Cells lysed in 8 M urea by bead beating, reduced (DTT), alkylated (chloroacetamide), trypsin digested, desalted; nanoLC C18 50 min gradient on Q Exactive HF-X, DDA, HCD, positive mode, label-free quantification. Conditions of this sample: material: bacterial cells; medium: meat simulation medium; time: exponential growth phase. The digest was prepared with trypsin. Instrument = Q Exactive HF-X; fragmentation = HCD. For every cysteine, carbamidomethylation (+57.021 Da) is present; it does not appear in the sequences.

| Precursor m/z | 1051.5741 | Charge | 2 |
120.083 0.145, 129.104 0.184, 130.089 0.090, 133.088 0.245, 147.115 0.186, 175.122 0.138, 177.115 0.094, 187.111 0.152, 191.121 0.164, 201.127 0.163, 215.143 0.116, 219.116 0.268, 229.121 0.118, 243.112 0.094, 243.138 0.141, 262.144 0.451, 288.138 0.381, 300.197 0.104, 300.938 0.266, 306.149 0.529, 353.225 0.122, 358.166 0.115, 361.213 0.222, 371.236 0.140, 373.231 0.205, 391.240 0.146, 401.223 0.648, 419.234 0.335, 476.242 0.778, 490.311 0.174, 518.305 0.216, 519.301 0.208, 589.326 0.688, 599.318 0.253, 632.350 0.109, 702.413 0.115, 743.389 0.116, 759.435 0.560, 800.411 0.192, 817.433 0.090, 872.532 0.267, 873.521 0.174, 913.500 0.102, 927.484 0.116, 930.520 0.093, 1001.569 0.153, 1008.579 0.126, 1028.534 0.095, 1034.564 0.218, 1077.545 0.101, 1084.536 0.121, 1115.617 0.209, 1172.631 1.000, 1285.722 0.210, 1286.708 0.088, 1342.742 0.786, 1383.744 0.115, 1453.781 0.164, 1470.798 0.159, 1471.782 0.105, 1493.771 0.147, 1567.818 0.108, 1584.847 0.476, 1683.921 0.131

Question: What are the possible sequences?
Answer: AFSLVNQGIGNELGIIDVDK (very high)

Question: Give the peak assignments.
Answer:
120.083,imm. F
129.104,y1-H2O
130.089,y1-NH3
147.115,y1
191.121,a2
201.127,int(SL)
215.143,int(EL-CO)
219.116,b2
229.121,int(ID)
243.112,int(NQ)
243.138,int(EL)
262.144,y2
288.138,b3-H2O
300.197,int(SLV)
306.149,b3
361.213,y3
391.240,a4
401.223,b4-H2O
419.234,b4
476.242,y4
490.311,a5
518.305,b5
589.326,y5
632.350,b6
702.413,y6
743.389,b7-NH3
759.435,y7
800.411,b8-NH3
817.433,b8
930.520,b9
1001.569,y9
1115.617,y10
1172.631,y11
1285.722,y12
1342.742,y13
1453.781,y14-NH3
1470.798,y14
1567.818,y15-NH3
1584.847,y15
1683.921,y16